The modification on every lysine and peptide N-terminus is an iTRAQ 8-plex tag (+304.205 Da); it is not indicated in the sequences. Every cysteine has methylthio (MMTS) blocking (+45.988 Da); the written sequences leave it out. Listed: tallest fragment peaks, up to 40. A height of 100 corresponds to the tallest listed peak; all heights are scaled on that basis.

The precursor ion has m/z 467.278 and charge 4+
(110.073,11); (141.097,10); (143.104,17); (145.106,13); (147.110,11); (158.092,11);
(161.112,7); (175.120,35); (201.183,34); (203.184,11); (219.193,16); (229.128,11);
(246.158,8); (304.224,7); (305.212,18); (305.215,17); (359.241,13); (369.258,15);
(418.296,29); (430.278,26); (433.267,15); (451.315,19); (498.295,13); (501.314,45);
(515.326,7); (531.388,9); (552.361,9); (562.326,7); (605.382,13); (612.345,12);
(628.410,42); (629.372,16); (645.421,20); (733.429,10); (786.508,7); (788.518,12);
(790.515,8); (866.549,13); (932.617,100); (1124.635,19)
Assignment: KEEELQAALAR
ID confidence: very high
Calculated monoisotopic mass: 1865.0832 Da
Intensity explained: 36%
Backbone bonds with an ion: 10 of 10
Observed mass: 1865.083 Da
Order not fixed by the main ion series: none
Annotation:
m/z 175.120: y1
m/z 246.158: y2
m/z 359.241: y3
m/z 430.278: y4
m/z 501.314: y5
m/z 629.372: y6
m/z 369.258: b1 2+
m/z 866.549: b2
m/z 498.295: b3 2+
m/z 1124.635: b4
m/z 158.092: y1-NH3
m/z 229.128: y2-NH3
m/z 612.345: y6-NH3
m/z 305.212: tag ion

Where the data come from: Biological source: Homo sapiens. Sample details: strain: Calu-3; material: cells. The enzyme used for digestion was trypsin. Source instrument: TripleTOF 5600.